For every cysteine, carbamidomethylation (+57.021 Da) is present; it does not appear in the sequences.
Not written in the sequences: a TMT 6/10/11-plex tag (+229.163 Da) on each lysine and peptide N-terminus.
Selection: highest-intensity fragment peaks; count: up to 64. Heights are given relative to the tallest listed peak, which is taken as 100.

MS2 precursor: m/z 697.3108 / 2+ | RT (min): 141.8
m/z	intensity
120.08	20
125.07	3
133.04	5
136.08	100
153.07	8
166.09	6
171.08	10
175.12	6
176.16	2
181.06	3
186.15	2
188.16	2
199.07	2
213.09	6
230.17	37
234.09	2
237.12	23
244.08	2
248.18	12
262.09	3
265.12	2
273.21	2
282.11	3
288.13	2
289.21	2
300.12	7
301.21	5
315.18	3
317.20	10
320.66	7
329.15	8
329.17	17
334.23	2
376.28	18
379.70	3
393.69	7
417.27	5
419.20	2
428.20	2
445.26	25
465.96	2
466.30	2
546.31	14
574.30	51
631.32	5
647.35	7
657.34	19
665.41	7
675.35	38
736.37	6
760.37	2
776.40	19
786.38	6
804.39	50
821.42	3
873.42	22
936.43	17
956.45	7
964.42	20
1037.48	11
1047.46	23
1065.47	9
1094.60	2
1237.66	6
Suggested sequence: SQETECTYF
P(correct): 99%
PTMs: only the fixed ones | Chemical formula: C57[13C]4H89N12[15N]O22S | Calculated mass: 1392.6070 Da | Bonds covered: 8 of 8 | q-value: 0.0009 | From protein: Malate dehydrogenase, mitochondrial (MDH2, P40926) | Location: 280-288 | Neutral mass: 1392.607 Da | Specificity: one end was not made by the enzyme | Order taken from the database: none
Peak labels:
- 120.08: immonium F
- 133.04: immonium C(cam)
- 136.08: immonium Y
- 166.09: y1
- 230.17: tag ion
- 234.09: int CT-CO
- 237.12: int TY-CO
- 244.08: int CT-H2O
- 262.09: int CT
- 265.12: int TY
- 289.21: a1
- 317.20: b1
- 329.15: y2
- 417.27: a2
- 445.26: b2
- 546.31: a3
- 574.30: b3
- 647.35: a4
- 657.34: b4-H2O
- 675.35: b4
- 776.40: a5
- 786.38: b5-H2O
- 804.39: b5
- 936.43: a6
- 964.42: b6
- 1037.48: a7
- 1047.46: b7-H2O
- 1065.47: b7

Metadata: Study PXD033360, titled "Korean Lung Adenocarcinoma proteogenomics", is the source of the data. The sample comes from Homo sapiens. Recorded for this sample: material: lung tissue; clinical group: never-smoker lung adenocarcinoma without EGFR or ALK alteration; extract: tryptic peptides, high-pH reversed-phase fraction, global proteome; fraction: 9. Digestion enzyme: trypsin. How were the spectra acquired? On Q Exactive, using HCD.